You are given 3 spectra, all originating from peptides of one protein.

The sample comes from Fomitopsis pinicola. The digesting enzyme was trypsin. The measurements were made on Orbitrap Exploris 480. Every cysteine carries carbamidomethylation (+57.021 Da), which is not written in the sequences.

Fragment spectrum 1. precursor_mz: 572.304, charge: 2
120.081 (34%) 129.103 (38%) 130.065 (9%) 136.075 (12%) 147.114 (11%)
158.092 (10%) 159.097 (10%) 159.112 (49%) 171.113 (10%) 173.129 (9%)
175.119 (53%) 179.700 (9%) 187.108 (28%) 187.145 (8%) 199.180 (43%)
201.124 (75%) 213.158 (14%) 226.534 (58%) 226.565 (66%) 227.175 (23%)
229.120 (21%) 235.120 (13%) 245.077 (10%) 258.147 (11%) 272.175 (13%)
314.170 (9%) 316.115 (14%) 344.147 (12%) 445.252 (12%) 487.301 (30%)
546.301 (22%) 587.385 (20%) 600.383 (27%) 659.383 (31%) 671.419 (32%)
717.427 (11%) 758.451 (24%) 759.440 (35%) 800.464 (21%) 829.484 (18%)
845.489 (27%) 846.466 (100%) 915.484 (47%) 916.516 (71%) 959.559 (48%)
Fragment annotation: y1 175.119, y4 487.301, y5 600.383, y6 671.419, y7 800.464, y8 915.484, b2 229.120, b3 344.147, y1-NH3 158.092, a2 201.124, internal EAI 314.170, internal DEA 316.115
Peptide: DLDEAIALQR
Estimated confidence: 99%
Runners-up: none found
Looks chimeric with: LLSAVLTGVNR [z=2] - b2 227.175, y4 445.252, y5 546.301, y6 659.383, y7 758.451, y9 916.516

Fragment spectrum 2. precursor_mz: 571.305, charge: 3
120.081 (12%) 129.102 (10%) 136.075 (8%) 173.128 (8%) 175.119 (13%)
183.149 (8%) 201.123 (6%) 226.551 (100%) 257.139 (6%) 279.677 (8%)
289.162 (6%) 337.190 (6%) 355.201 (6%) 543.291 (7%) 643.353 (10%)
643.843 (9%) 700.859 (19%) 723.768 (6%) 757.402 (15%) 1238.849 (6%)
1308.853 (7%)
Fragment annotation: y1 175.119, y2 289.162, y4++ 279.677, y5++ 337.190, y9++ 543.291, y11++ 643.353, y12++ 700.859, y13++ 757.402
Peptide: TPLDSISIPDDLRNR
Estimated confidence: 99%
Runners-up: none found

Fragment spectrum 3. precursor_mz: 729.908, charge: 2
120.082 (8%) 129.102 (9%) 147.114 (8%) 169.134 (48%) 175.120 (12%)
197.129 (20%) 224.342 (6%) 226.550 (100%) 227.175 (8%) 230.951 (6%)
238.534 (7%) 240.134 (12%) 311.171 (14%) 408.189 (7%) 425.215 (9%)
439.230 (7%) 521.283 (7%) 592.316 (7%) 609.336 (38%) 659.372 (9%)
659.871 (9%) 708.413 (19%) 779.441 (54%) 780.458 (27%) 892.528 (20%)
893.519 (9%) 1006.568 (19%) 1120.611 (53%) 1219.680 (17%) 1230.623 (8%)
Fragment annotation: y1 175.120, y3 439.230, y5 609.336, y7 779.441, y8 892.528, y9 1006.568, y10 1120.611, y11 1219.680, b3 240.134, internal PV-CO 169.134, internal PV 197.129, internal PVN 311.171, internal PVNN 425.215
Peptide: AAPVNNLAVGLYTR
Estimated confidence: 99%
Runners-up: none found

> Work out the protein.
CHAT domain-containing protein (FOMPIDRAFT_83684, S8FYU5, Fomitopsis schrenkii).

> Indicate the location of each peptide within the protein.
DLDEAIALQR (88-97), AAPVNNLAVGLYTR (201-214), TPLDSISIPDDLRNR (651-665).

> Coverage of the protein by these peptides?
Of 983 residues, they cover 39 (4%).